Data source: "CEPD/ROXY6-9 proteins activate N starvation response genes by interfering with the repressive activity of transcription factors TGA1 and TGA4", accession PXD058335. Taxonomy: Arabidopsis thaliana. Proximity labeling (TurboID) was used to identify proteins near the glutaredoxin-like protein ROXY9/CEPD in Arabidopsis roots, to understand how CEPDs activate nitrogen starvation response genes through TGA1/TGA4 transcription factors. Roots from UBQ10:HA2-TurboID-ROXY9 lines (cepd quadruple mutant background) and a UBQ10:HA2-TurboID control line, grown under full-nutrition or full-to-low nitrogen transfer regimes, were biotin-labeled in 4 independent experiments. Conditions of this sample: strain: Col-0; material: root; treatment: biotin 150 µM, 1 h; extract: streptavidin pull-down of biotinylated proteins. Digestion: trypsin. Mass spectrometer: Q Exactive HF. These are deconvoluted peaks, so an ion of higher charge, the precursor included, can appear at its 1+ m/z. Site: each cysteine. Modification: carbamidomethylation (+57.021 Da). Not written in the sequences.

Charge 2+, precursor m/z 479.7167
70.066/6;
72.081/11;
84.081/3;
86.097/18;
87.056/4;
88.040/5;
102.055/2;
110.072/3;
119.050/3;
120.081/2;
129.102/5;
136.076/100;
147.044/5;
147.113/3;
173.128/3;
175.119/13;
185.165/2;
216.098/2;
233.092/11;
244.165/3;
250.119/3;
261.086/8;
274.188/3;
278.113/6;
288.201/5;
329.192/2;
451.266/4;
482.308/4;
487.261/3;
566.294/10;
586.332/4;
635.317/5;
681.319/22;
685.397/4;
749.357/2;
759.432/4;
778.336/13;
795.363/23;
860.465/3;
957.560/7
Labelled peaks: {"175.119": "y1+ +R", "288.201": "y2+ +L", "451.266": "y3+ +Y", "566.294": "y4+ +S(+27.99)", "681.319": "y5+ +D", "795.363": "y6+ +N", "278.113": "b2+ +YN", "778.336": "y6-NH3+", "261.086": "b2-NH3+", "250.119": "a2+", "86.097": "imm(L/I)", "87.056": "imm(N)", "88.040": "imm(D)", "136.076": "imm(Y)"}
Peptide call: YNDS(+27.99)YLR
Reliability: high, 90%
Other contenders: nothing close
Elemental formula: C42H59N11O15
Calculated mass: 957.4192 Da
Error: -0.4 ppm
Share of listed intensity explained: 69%
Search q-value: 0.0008
Measured neutral mass: 957.419 Da
Order taken from the database: none